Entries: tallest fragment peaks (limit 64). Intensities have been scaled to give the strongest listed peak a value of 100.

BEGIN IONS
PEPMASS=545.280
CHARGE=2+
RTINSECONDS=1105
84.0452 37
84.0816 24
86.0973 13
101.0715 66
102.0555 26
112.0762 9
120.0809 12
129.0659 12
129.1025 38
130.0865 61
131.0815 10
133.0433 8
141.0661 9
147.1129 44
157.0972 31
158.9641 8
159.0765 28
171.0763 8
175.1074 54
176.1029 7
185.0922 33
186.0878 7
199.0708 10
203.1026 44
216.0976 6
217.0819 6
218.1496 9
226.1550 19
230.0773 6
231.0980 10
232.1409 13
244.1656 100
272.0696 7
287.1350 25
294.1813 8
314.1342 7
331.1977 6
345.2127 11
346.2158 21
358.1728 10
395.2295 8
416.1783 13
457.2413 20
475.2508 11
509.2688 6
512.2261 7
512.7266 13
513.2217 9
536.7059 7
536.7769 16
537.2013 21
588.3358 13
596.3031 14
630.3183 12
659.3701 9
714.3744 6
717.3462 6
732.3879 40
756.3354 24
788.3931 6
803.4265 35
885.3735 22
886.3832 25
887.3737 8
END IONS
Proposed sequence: TGQAGSLSGSPK (prob. 99%)
Modifications: none
Share of listed intensity explained: 51%
Bonds covered: 8 of 11
Source protein: MYND-type zinc finger-containing chromatin reader ZMYND8 (ZMYND8, Q9ULU4)
Taxon: Homo sapiens
Order taken from the database: T1-G2, G5-S6, S8-G9
Peak labels: 84.0452 [imm. Q-NH3] | 84.0816 [imm. K-NH3] | 86.0973 [imm. L/I] | 101.0715 [imm. Q] | 129.1025 [y1-H2O] | 130.0865 [y1-NH3] | 131.0815 [a2] | 141.0661 [b2-H2O] | 147.1129 [y1] | 159.0765 [b2] | 216.0976 [int(AGS)] | 226.1550 [y2-H2O] | 244.1656 [y2] | 287.1350 [b3] | 331.1977 [y3] | 358.1728 [b4] | 457.2413 [y5-H2O] | 475.2508 [y5] | 588.3358 [y6] | 714.3744 [y8-H2O] | 732.3879 [y8] | 803.4265 [y9]
Apparently also in the isolation window: TTEC(cam)SNTFK, 2+, precursor 544.24. Ions: 203.1026 [b2] | 294.1813 [y2] | 395.2295 [y3] | 509.2688 [y4] | 596.3031 [y5] | 756.3354 [y6] | 885.3735 [y7]

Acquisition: The biological material was derived from Homo sapiens. Experimental condition: material: cord blood-derived erythroid cells; method: label-free, Q Exactive. Digestion was done with trypsin. Fragmentation technique: HCD.